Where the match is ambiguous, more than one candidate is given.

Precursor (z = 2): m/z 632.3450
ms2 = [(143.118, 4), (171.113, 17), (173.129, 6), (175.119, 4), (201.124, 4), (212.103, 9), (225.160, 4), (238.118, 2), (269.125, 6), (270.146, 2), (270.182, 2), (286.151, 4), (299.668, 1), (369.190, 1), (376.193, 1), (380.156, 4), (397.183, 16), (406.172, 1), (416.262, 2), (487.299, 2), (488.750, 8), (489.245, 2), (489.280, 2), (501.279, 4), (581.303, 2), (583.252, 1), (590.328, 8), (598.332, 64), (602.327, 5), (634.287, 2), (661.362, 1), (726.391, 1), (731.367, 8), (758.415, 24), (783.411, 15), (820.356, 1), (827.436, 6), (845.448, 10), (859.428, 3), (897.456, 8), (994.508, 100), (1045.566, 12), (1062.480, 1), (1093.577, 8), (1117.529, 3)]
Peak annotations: 143.118 a2, 171.113 b2, 175.119 y1, 212.103 internal-PN, 269.125 internal-PNG, 270.182 b3, 299.668 y6++, 397.183 internal-PNGQ, 488.750 y10-H2O++, 489.245 y10-NH3++, 501.279 y5, 581.303 y6-NH3, 598.332 y6, 726.391 y7, 783.411 y8, 897.456 y9, 994.508 y10, 1093.577 y11
Top hit: VAVPNGQPPSAAR
Posterior probability: 99%
Close rivals: none found
Theoretical neutral mass: 1262.6731 Da
Precursor mass error: +1.8 ppm
Matched intensity: 69%
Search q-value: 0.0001
Protein's organism: Mus musculus
Order taken from the database: V1-A2, P9-A12

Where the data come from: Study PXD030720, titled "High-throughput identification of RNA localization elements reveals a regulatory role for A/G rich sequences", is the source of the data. The specimen is from Mus musculus. Recorded for this sample: material: RNA pull-down eluate from differentiated neuronal cell lysate; extract: desthiobiotinylated RNA affinity purification. Peptides were produced with trypsin as the protease. Spectrometer: Q Exactive HF. Processing: isotope clusters collapsed and converted to charge 1; other peaks left as measured.